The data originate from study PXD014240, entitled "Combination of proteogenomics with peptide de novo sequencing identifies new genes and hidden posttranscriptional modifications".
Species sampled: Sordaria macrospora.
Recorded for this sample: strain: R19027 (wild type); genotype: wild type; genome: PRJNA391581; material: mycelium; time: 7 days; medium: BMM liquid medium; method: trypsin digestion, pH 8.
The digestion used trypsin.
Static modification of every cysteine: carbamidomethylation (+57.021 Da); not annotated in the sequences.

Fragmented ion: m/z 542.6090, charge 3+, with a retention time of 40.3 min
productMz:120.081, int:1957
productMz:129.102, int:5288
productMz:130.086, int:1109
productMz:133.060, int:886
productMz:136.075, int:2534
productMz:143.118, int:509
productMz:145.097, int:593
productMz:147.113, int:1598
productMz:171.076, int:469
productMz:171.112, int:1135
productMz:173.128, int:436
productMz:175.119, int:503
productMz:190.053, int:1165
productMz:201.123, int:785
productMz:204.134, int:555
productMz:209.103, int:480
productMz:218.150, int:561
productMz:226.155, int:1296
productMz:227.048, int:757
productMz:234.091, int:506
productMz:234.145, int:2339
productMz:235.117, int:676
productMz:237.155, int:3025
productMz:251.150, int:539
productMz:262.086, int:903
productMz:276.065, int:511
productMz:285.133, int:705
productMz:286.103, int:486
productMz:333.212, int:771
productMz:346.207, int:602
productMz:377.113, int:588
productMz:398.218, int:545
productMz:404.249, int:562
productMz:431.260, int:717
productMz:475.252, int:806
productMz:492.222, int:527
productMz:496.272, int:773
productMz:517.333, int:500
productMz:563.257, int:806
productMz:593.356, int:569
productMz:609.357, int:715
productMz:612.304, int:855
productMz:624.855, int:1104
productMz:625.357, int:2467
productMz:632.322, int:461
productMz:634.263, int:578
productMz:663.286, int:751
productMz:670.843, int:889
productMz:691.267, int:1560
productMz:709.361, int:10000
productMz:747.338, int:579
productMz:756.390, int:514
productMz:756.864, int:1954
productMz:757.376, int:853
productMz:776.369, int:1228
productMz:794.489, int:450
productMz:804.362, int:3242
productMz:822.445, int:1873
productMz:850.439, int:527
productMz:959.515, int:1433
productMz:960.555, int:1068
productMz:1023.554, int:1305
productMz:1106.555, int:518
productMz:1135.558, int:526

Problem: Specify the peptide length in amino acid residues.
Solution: 14 residues long.

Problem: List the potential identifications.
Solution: IGDSFFHIPHEQAK
Confidence: 0.99
Next best: none

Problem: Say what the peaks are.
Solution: 147.113 y1 | 218.150 y2 | 346.207 y3 | 475.252 y4 | 612.304 y5 | 709.361 y6 | 822.445 y7 | 959.515 y8 | 670.843 y11²⁺ | 756.864 y13²⁺ | 171.112 b2 | 804.362 b7 | 129.102 y1-H2O | 130.086 y1-NH3 | 201.123 y2-NH3 | 143.118 a2 | 776.369 a7 | 398.218 FHI internal | 492.222 PHEQ internal | 563.257 PHEQA internal | 120.081 Imm-F

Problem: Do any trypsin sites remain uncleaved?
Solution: None were missed.

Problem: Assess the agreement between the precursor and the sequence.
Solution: Referenced to the computed m/z of 542.6072, the error is +3.3 ppm.

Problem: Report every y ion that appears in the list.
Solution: y1, y2, y3, y4, y5, y6, y7, y8, y11 and y13.